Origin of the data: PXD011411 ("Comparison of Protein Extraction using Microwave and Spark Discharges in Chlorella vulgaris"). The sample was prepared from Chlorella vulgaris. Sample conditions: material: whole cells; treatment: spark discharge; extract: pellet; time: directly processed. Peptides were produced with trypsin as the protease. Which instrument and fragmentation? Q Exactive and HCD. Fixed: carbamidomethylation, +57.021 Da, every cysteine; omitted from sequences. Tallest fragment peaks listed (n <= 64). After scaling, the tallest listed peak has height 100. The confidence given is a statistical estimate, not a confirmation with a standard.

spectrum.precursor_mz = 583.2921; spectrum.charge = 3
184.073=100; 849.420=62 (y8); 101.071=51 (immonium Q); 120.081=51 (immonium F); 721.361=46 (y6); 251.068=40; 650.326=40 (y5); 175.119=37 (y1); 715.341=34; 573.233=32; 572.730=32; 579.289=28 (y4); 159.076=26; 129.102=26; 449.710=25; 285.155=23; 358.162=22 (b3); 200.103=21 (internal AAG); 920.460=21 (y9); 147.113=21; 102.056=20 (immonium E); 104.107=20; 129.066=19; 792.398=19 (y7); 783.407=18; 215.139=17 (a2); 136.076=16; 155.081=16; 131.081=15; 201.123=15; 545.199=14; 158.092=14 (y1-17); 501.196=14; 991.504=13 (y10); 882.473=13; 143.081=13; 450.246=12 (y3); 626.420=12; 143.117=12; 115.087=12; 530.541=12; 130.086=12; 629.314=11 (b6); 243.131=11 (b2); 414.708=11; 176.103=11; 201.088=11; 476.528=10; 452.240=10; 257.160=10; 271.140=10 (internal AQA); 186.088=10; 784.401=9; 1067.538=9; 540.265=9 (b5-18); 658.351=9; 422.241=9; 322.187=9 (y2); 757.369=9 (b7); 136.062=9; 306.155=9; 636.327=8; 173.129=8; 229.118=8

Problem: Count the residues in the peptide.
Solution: Residue count: 17.

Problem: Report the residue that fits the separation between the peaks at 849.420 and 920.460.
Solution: Observed difference: 71.040. Matching residue: alanine (A). Residue mass: 71.037.

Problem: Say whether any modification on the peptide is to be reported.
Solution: Negative.

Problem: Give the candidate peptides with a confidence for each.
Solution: IEDLSAQAAGAAAEQFR
Posterior probability: 99%
Not ruled out: none

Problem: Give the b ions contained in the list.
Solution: b2, b3, b6 and b7.

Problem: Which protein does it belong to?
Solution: NAC-A/B domain-containing protein (D9Q98_000737, A0A9D4TYU6), residues 105 to 121.

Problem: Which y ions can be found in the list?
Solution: y1, y2, y3, y4, y5, y6, y7, y8, y9 and y10.